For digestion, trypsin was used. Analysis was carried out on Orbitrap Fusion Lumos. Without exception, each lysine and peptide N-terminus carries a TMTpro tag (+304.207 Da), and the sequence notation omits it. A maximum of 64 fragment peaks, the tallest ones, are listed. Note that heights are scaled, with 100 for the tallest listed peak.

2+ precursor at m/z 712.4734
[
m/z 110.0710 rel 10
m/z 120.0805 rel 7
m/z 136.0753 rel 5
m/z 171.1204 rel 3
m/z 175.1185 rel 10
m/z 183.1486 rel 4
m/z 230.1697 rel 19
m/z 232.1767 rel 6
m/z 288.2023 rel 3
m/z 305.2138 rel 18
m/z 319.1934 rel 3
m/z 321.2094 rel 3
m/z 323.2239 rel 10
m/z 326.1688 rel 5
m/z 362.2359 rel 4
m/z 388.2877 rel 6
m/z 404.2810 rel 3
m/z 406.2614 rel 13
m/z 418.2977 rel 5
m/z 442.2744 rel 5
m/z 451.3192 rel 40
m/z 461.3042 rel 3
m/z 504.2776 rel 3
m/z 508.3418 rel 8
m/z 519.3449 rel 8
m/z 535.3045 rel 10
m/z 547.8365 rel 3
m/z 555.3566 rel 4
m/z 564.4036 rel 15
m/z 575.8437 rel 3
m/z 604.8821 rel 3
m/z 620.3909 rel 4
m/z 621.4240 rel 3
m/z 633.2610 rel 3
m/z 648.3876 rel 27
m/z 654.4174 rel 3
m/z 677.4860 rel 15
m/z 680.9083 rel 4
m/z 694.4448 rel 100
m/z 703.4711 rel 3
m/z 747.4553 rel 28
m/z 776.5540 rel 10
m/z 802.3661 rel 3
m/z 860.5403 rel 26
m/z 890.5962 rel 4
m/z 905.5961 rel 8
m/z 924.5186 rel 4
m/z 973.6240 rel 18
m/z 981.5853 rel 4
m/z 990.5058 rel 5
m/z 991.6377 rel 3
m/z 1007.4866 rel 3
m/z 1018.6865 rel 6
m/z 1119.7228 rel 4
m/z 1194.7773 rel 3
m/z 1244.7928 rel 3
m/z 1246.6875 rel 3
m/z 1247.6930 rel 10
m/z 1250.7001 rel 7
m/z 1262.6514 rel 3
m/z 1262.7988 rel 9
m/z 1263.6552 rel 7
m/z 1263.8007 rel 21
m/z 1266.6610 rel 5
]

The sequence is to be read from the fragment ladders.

Precursor: m/z 712.4734; charge: 2+; neutral mass: 1422.932 Da.

y ladder from the C-terminus, baseline water + proton = 19.018:
y1 451.3192: +432.3014 = K(+304.21)
y2 564.4036: +113.0844 = L/I
y3 677.4860: +113.0824 = L/I
y4 776.5540: +99.0680 = V
y5 905.5961: +129.0421 = E
y6 1018.6865: +113.0904 = L/I
From the last y ion to the whole peptide (MH+): 405.25 = T with the terminal +304.21

Starting from a proton (1.007), the b series reads from the N-terminus:
b1 406.2614: +405.2541 = T with the terminal +304.21
b2 519.3449: +113.0835 = L/I
b3 648.3876: +129.0427 = E
b4 747.4553: +99.0677 = V
b5 860.5403: +113.0850 = L/I
b6 973.6240: +113.0837 = L/I
Step from the final b ion to the whole peptide (MH+ - H2O): 432.30 = K(+304.21)

Answer: the peptide is TLEVLLK, with calculated mass 1422.931 Da. The mass differences alone cannot distinguish L from I.

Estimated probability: 99%
Peaks accounted for:
mz,ion
451.3192,y1
747.4553,b4
648.3876,b3
860.5403,b5
305.2138,cleaved tag
973.6240,b6
677.4860,y3
564.4036,y2
406.2614,b1
776.5540,y4
905.5961,y5
519.3449,b2
1018.6865,y6
620.3909,a3
703.4711,parent-H2O^2+